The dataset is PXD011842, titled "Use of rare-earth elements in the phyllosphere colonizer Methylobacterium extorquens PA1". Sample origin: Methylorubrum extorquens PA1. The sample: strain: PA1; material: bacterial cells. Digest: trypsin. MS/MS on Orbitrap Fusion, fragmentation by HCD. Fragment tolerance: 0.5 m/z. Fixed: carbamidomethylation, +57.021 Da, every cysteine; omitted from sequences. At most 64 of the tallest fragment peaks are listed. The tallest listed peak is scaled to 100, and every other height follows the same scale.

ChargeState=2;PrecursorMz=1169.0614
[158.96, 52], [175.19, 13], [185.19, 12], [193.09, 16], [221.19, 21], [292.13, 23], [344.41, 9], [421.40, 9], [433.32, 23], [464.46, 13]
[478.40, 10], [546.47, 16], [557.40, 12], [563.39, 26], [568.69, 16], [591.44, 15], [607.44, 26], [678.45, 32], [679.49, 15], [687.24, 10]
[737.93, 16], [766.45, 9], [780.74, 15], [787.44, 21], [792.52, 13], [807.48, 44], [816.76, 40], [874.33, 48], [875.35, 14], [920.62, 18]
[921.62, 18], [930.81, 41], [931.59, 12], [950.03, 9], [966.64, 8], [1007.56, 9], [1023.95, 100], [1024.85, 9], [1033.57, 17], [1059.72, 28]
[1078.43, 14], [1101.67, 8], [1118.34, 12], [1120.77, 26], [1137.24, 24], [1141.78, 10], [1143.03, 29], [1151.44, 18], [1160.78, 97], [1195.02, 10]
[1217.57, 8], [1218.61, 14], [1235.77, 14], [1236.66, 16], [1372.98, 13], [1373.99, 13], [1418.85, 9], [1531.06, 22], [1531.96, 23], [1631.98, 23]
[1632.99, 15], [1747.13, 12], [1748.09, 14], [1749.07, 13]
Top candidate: GYAWLDTGTHDSLLEAGEFVR [confident, 99%]
Molecular formula: C105H153N27O34; Theoretical neutral mass: 2336.1073 Da; Share of listed intensity explained: 46%; Cleavages seen: 14 of 20; Observed mass: 2336.108 Da; Residues whose order the peaks leave open: G1-Y2, T7-T9, L14-E15, G17-E18, F19-V20
Labelled peaks: 175.19 y1, 193.09 a2, 221.19 b2, 292.13 b3, 421.40 y3, 478.40 b4, 563.39 a5, 591.44 b5, 607.44 y5, 678.45 y6, 679.49 y6 M+1, 687.24 y12 2+, 807.48 y7 or b7, 816.76 y15 2+, 874.33 y16 2+, 920.62 y8, 930.81 y17 2+, 1023.95 y18 2+, 1033.57 y9, 1120.77 y10, 1217.57 b11, 1235.77 y11, 1631.98 y15, 1632.99 y15 M+1